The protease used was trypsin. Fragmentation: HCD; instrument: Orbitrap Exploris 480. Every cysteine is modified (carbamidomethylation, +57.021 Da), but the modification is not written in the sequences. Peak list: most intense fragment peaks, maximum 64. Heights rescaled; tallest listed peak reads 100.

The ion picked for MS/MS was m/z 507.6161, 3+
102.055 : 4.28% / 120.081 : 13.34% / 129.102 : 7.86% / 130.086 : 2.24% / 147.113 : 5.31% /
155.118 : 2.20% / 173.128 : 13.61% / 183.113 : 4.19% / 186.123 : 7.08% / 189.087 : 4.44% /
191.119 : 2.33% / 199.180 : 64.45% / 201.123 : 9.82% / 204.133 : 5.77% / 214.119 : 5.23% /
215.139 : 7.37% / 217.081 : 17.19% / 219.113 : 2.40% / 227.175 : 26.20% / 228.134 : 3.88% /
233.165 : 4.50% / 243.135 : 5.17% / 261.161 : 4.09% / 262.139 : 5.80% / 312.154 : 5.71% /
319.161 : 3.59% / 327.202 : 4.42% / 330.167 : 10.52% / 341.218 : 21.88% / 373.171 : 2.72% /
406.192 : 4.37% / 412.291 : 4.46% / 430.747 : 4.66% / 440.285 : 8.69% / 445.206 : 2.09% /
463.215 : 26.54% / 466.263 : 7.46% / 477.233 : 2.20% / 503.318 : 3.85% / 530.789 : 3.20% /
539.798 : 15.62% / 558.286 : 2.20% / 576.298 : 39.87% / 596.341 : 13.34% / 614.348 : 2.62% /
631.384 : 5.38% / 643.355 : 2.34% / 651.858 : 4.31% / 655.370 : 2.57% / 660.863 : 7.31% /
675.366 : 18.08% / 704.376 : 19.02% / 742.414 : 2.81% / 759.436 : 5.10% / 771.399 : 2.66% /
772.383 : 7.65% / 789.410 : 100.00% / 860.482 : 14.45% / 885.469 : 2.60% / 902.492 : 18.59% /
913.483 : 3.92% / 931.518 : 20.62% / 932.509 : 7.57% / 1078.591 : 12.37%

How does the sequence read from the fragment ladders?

A precursor at m/z 507.6161 with charge 3+ means a neutral mass of 1519.826 Da.

From the C-terminus, the y series, with water plus one proton (19.018) as its origin:
y1 147.113: +128.095 = K
y2 262.139: +115.026 = D
y4 503.318: +241.179 = a gap consistent with K + L/I
y5 631.384: +128.066 = Q
y6 759.436: +128.052 = Q
y7 860.482: +101.046 = T
y8 931.518: +71.036 = A
y9 1078.591: +147.073 = F
From the end of the y ladder to the whole peptide (MH+): 442.24 = residues left unassigned

The b ladder begins at 1.007 (a proton) and is read from the N-terminus:
b2 201.123: +200.116 = a gap consistent with L/I + S, or T + V
b3 330.167: +129.044 = E

Given the precursor mass, the b ion at 330.167 and the y ion at 1078.591 break bonds that are 113.08 apart: L/I

Putting the steps together: [200.116]ELFATQQ[241.179]DK. This is not a full sequence. L stands for leucine or isoleucine, which have the same mass.

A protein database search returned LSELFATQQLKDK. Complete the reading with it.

200.116 = LS (calculated 200.116)
241.179 = LK (calculated 241.179)
Whole peptide: calculated 1519.825 Da, measured 1519.826.

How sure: confident
Identified fragments: imm(E) (102.055); imm(F) (120.081); y1-H2O (129.102); y1-NH3 (130.086); y1 (147.113); a2 (173.128); b2-H2O (183.113); b2 (201.123); y2 (262.139); b3-H2O (312.154); b3 (330.167); y7++ (430.747); y8++ (466.263); internal-SELF (477.233); y4 (503.318); y9-H2O++ (530.789); y9++ (539.798); y10++ (596.341); y5-NH3 (614.348); y5 (631.384); y11-H2O++ (651.858); y11++ (660.863); y12++ (704.376); y6-NH3 (742.414); y6 (759.436); y7 (860.482); y8 (931.518); y9 (1078.591)
Probable second peptide in the scan: IINVLGSDGK, 2+, precursor 508.29. Ions: y2 (204.133); b2 (227.175); y3 (319.161); b3 (341.218); y4 (406.192); b4 (440.285); y5 (463.215); y6 (576.298); y7 (675.366); y8 (789.410); y9 (902.492)